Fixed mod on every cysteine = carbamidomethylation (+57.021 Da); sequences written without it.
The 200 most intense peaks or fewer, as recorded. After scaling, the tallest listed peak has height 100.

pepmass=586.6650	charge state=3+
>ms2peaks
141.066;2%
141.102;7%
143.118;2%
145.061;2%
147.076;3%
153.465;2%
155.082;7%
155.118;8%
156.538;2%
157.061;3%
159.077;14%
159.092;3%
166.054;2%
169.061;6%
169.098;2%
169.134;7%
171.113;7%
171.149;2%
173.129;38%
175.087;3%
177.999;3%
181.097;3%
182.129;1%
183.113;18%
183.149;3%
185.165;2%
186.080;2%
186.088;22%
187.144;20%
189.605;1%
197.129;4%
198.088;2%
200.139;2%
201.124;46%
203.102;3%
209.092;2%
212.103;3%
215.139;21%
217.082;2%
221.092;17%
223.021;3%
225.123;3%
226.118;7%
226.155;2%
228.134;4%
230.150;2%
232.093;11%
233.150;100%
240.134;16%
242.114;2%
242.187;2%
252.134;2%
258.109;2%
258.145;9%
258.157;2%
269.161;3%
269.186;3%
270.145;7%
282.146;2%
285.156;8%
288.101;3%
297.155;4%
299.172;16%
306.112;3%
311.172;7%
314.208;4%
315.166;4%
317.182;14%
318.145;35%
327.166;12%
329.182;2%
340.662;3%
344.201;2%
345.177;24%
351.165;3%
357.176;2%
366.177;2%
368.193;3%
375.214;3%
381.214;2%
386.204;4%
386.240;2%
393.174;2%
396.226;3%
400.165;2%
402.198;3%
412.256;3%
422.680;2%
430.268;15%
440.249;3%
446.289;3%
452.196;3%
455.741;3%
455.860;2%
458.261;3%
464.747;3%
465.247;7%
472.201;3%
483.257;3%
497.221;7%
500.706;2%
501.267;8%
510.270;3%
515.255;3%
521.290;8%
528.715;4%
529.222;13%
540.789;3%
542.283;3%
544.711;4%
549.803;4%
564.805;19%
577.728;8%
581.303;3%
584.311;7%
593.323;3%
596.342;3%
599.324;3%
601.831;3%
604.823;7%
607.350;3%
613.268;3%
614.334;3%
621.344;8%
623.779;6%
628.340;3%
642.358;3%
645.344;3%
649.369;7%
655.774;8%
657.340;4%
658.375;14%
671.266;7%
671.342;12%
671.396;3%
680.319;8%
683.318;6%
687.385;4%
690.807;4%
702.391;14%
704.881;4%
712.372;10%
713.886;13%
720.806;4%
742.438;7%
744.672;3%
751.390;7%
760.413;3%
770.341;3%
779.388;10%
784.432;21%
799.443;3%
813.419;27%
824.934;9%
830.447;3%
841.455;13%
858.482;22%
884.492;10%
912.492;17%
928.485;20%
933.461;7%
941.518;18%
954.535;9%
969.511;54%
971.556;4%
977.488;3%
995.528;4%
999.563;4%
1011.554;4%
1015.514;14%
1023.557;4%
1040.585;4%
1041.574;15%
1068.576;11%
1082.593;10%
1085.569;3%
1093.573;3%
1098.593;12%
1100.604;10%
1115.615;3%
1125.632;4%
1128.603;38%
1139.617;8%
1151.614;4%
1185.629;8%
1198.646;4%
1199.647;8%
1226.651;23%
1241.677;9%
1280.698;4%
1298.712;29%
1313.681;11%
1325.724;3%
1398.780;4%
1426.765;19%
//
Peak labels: 173.129 -> a2; 183.113 -> b2-H2O; 201.124 -> b2; 215.139 -> y2-H2O; 228.134 -> int(GLG); 232.093 -> int(SSG); 233.150 -> y2; 240.134 -> int(SGL-H2O); 258.145 -> int(SGL); 270.145 -> b3-H2O; 285.156 -> int(GQV); 299.172 -> int(LGQ); 311.172 -> int(QVT-H2O); 314.208 -> y3-H2O; 315.166 -> int(SGLG); 317.182 -> a4; 327.166 -> b4-H2O; 329.182 -> int(QVT); 345.177 -> b4; 386.204 -> int(GQVT); 430.268 -> a5; 440.249 -> b5-H2O; 458.261 -> b5; 515.255 -> int(TRQE); 564.805 -> b11++; 596.342 -> b7-H2O; 621.344 -> b12++; 642.358 -> y12-NH3++; 704.881 -> b14-H2O++; 713.886 -> b14++; 999.563 -> b10; 1100.604 -> a11; 1128.603 -> b11; 1241.677 -> b12; 1280.698 -> b13-H2O; 1298.712 -> b13; 1398.780 -> a14; 1426.765 -> b14
Possible sequences:
1. LSSGLGVTRQELGQVTL | 99%
Modifications: none
Chemical formula: C75H132N22O26
Error: +2.8 ppm
Measured neutral mass: 1756.973 Da

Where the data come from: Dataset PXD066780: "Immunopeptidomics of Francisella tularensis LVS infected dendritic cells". MHC-II (I-Ab) complexes were immunoprecipitated with Y-3P antibody, acid-eluted and cleaned by SCX and C18 solid-phase extraction. Bacterial pellets were lysed in SDC and digested with Lys-C/trypsin. Nano-LC C18 reversed phase with positive-mode HCD DDA on a Q Exactive. Was there a digestion step? No, the peptides were measured without protease treatment. Spectra were acquired on Q Exactive.